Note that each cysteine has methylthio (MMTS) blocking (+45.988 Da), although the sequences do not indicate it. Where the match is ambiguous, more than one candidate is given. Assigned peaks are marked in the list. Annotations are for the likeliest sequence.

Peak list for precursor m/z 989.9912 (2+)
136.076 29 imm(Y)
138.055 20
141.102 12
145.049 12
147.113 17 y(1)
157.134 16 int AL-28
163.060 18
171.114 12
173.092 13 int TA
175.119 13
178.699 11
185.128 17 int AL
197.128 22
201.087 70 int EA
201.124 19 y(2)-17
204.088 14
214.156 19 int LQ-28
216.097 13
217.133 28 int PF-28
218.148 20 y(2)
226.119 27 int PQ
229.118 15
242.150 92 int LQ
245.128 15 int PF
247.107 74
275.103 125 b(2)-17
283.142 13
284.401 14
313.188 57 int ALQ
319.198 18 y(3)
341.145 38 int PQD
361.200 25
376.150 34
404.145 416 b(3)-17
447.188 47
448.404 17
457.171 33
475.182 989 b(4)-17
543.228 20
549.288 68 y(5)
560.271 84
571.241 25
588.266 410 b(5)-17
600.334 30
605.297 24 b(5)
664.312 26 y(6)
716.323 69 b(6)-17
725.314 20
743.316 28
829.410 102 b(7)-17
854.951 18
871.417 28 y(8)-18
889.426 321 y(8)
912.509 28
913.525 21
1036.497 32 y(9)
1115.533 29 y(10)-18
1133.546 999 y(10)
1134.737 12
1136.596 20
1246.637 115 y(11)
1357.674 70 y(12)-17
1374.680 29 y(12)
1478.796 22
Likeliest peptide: QYEALQIPFPQDTETAK - very high, 99%
Precursor mass error: -0.3 ppm; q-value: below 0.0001; Taxon: Diaphorina citri; Order not fixed by the main ion series: Q1-L5, P10-Q11, T13-E14

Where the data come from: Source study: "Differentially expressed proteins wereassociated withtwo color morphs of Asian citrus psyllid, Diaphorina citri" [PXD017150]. The sample material stems from Diaphorina citri. Digestion enzyme: trypsin. Recorded on Q Exactive.